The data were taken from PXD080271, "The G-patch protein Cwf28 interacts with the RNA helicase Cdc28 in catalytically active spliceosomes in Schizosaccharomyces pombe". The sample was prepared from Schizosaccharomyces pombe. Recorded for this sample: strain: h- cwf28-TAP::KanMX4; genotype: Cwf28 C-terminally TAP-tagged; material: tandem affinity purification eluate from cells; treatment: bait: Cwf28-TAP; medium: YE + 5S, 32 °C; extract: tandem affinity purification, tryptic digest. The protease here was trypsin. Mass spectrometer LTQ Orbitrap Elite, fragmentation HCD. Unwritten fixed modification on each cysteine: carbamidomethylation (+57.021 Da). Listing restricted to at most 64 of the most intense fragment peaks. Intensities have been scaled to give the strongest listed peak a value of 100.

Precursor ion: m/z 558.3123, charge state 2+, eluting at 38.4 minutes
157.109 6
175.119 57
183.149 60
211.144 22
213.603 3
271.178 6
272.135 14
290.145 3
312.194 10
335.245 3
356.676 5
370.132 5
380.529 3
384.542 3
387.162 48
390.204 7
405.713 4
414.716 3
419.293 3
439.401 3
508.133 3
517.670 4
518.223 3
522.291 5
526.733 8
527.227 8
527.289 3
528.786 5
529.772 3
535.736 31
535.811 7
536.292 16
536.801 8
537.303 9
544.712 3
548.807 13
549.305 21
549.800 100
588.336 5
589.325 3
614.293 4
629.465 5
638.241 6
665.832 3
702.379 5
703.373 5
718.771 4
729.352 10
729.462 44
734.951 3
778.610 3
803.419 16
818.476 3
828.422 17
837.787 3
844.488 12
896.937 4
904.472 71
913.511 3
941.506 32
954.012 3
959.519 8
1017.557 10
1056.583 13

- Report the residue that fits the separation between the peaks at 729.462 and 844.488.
  The two peaks differ by 115.026; this matches aspartate (D), residue mass 115.027.

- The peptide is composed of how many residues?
  The peptide has 9 residues.

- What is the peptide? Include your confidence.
  RDDQITVIR
Estimated probability: 99%

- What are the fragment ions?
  {"157.109": "y1-H2O", "175.119": "y1", "271.178": "y2-NH3", "272.135": "b2", "370.132": "b3-NH3", "387.162": "b3", "405.713": "b7-H2O++", "414.716": "b7++", "549.305": "precursor-H2O++", "549.800": "precursor-NH3++", "729.352": "b6", "729.462": "y6", "828.422": "b7", "844.488": "y7", "913.511": "a8", "941.506": "b8", "959.519": "y8"}

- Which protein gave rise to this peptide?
  Large ribosomal subunit protein uL24 (rpl26, P78946), residues 51 to 59.

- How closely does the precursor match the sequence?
  The calculated m/z comes out at 558.3120, for an error of +0.5 ppm.

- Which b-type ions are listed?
  b2, b3, b6, b7 and b8.